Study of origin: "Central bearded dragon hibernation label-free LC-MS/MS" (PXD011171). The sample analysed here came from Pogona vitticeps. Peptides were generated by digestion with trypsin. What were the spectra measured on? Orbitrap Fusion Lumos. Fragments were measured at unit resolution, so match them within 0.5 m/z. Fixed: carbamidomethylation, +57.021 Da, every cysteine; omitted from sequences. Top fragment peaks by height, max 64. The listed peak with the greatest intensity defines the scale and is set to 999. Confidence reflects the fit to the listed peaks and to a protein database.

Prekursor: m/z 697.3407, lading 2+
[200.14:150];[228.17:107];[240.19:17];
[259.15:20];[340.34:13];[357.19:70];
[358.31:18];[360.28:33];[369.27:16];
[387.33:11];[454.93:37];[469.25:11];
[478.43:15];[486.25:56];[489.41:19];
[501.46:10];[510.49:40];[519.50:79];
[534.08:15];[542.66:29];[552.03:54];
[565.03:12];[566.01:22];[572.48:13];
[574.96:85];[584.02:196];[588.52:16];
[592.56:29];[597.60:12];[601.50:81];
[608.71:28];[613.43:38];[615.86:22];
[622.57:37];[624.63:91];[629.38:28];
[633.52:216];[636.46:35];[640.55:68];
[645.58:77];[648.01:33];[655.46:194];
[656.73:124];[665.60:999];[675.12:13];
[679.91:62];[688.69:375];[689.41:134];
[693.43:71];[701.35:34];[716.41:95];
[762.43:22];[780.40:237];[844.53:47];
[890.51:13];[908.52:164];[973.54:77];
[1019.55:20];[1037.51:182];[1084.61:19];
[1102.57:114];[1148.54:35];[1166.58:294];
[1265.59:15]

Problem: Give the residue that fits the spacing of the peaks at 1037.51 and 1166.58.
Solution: Between the peaks lies a gap of 129.07, matching glutamate (E), for which the residue mass is 129.04.

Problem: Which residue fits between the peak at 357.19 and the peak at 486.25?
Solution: The residue matching the gap of 129.06 is glutamate (E), residue mass 129.04.

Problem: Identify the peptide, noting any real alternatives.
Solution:
#1 NIEEKSGM(+15.99)EGRK: 0.99

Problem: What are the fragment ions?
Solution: 360.28: y3 | 636.46: y5 | 693.43: y6 | 780.40: y7 | 908.52: y8 | 454.93: y8++ | 1037.51: y9 | 519.50: y9++ | 1166.58: y10 | 584.02: y10++ | 640.55: y11++ | 228.17: b2 | 357.19: b3 | 486.25: b4 | 701.35: b6 | 624.63: b11++ | 762.43: y7-H2O | 890.51: y8-H2O | 1019.55: y9-H2O | 1148.54: y10-H2O | 574.96: y10-H2O++ | 469.25: b4-NH3 | 200.14: a2 | 688.69: prec-H2O++ | 358.31: b3 M+1

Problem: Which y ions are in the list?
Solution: y3, y5, y6, y7, y8, y9, y10 and y11.

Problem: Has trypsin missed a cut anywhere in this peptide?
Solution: Missed cleavages: 2; C-terminal to K5 and R11.